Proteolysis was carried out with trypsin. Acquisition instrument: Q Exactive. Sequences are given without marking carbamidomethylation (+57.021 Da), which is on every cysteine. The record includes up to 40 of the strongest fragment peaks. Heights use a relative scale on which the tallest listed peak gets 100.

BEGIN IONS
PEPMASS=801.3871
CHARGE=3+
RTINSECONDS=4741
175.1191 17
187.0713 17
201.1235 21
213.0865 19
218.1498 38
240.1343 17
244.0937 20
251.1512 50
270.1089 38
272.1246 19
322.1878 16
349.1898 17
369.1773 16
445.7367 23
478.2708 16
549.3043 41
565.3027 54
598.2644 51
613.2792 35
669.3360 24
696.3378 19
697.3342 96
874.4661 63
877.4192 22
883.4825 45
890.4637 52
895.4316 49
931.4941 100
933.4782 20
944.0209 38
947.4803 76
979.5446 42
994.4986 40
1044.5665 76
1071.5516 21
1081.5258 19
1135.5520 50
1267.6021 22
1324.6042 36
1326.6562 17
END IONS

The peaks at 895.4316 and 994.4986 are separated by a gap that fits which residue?
Peak-to-peak difference 99.0670; matches valine (V), residue mass 99.0684.

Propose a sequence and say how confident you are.
VPTDHFPTVSGEGMGPDLSLM[Oxidation]AK (90%) / VPTDHFPTVSGEGM[Oxidation]GPDLSLMAK (5%)
The doubt is over which residue is modified.

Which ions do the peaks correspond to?
| m/z | ion |
|---|---|
| 218.1498 | y2 |
| 478.2708 | y4 |
| 565.3027 | y5 |
| 890.4637 | y8 |
| 445.7367 | y8^2 |
| 947.4803 | y9 |
| 1135.5520 | y11 |
| 697.3342 | b6 |
| 895.4316 | b8 |
| 994.4986 | b9 |
| 1081.5258 | b10 |
| 1267.6021 | b12 |
| 1324.6042 | b13 |
| 201.1235 | y2-NH3 |
| 1071.5516 | y11-CH4SO |
| 877.4192 | b8-H2O |
| 669.3360 | a6 |
| 187.0713 | int. GE |
| 213.0865 | int. PD |
| 244.0937 | int. GEG |
| 270.1089 | int. GPD |
| 598.2644 | int. PTDHF |

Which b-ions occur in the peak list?
b6, b8, b9, b10, b12 and b13.

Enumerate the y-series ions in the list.
y2, y4, y5, y8, y9 and y11.

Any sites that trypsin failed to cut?
No.